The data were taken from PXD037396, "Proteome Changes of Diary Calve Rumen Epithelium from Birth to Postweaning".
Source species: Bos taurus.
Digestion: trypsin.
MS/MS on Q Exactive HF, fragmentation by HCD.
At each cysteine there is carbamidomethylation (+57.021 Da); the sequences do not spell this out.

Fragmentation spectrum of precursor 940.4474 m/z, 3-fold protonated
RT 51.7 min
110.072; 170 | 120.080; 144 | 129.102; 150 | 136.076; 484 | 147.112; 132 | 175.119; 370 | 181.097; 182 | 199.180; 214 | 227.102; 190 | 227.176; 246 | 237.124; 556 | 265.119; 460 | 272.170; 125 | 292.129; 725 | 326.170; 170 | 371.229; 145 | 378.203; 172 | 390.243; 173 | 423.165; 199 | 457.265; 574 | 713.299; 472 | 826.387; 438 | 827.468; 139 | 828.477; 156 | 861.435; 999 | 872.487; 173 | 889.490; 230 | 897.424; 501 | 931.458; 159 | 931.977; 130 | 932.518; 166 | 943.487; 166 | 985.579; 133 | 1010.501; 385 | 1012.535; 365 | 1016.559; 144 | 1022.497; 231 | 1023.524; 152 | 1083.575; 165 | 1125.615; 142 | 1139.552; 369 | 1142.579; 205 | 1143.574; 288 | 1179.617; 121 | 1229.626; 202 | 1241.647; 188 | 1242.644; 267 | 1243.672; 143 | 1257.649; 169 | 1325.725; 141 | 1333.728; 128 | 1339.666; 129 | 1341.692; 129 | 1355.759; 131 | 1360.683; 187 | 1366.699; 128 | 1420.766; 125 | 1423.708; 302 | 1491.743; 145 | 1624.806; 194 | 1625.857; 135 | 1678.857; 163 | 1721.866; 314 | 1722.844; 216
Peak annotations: {"110.072": "Imm-H", "136.076": "Imm-Y", "175.119": "y1", "272.170": "y2", "292.129": "b2", "423.165": "b3", "861.435": "y15(2+)", "1012.535": "y8", "1083.575": "y9", "1423.708": "y12-NH3", "1624.806": "y14", "1721.866": "y15"}
Peptide candidates: {"YQMLNGEVYPPSVEEAPVLMHYPR": "90%"}
PTMs: none
Calculated monoisotopic mass: 2818.3459 Da
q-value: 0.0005
From protein: Prostaglandin G/H synthase 1 (PTGS1, O62664)
Residues: 254-277
Species: Bos taurus
Neutral mass: 2818.320 Da